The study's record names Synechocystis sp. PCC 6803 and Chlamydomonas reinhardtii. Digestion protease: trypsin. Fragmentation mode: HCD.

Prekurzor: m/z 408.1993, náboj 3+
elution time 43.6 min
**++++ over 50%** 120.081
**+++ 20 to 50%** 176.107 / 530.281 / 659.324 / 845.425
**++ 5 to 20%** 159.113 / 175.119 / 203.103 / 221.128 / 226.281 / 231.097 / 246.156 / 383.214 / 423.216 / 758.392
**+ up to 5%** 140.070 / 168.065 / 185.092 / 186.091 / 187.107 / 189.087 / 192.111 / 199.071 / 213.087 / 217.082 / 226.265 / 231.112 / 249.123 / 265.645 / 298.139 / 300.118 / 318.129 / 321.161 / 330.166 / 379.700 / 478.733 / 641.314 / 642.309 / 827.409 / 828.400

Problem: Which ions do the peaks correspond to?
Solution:
  175.119 y1 +R
  246.156 y2 +A
  383.214 y3 +H
  192.111 y3^2
  530.281 y4 +F
  265.645 y4^2
  659.324 y5 +E
  330.166 y5^2
  758.392 y6 +V
  379.700 y6^2
  845.425 y7 +S
  423.216 y7^2
  249.123 b2 +FT
  641.314 y5-18
  321.161 y5-18^2
  827.409 y7-18
  828.400 y7-17
  478.733 y8-18^2
  231.112 b2-18
  221.128 a2
  159.113 internal SV-28
  187.107 internal SV
  189.087 internal ES-28
  199.071 internal ES-18
  203.103 internal TE-28
  213.087 internal TE-18
  217.082 internal ES
  231.097 internal TE
  300.118 internal TES-18
  318.129 internal TES
  120.081 immonium F

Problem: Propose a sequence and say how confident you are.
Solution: FTESVEFHAR
Probability correct: 0.99

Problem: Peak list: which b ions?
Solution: b2.

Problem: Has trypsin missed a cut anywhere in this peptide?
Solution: No.

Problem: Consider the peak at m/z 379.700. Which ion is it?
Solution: The ion y6^2 accounts for m/z 379.700: the last 6 residues (VEFHAR), charge 2+.